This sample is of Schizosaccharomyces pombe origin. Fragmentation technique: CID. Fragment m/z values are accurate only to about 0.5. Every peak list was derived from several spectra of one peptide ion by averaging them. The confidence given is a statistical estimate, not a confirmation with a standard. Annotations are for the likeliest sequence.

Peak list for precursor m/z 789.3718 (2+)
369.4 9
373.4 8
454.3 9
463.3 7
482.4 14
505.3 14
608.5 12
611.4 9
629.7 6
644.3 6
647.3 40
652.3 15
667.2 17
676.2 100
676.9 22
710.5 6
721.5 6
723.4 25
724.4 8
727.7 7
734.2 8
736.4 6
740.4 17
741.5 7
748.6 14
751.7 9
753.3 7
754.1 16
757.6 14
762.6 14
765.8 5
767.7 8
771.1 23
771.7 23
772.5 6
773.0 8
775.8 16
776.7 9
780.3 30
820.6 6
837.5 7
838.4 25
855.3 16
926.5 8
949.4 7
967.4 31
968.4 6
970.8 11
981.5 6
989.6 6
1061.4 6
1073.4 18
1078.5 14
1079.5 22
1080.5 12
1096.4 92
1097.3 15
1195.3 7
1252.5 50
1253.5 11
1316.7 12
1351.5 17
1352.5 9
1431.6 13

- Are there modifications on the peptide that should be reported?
  Yes. To be listed: oxidation on M10.

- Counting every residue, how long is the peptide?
  Residue count: 14.

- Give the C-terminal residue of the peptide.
  K, lysine.

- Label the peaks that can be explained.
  [(505.3, "y4"), (652.3, "y5 +M[Oxidation]"), (723.4, "y6 +A"), (838.4, "y7 +D"), (967.4, "y8 +E"), (1096.4, "y9 +E"), (1195.3, "y10 +V"), (1252.5, "y11 +G"), (1351.5, "y12 +V"), (676.2, "y12^2"), (482.4, "b5"), (611.4, "b6 +E"), (740.4, "b7 +E"), (855.3, "b8 +D"), (926.5, "b9 +A"), (1073.4, "b10 +M[Oxidation]"), (1316.7, "b12 +NE"), (1431.6, "b13 +D"), (949.4, "y8-18"), (1078.5, "y9-18"), (837.5, "b8-18"), (454.3, "a5"), (780.3, "parent-18^2"), (724.4, "y6 iso1"), (741.5, "b7 iso1"), (968.4, "y8 iso1"), (1097.3, "y9 iso1"), (1253.5, "y11 iso1"), (1352.5, "y12 iso1")]

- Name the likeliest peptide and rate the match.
  1. LIVGVEEDAM[Oxidation]NEDK	firm

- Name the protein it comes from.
  TEL2-interacting protein 1 (tti1, O94600), residues 718 to 731.

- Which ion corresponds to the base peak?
  mz=676.2; ion=y12^2; description=the last 12 residues (VGVEEDAMNEDK), charge 2+

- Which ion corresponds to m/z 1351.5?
  m/z 1351.5 is y12: the last 12 residues (VGVEEDAMNEDK), charge 1+.

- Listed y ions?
  y4, y5, y6, y7, y8, y9, y10, y11 and y12.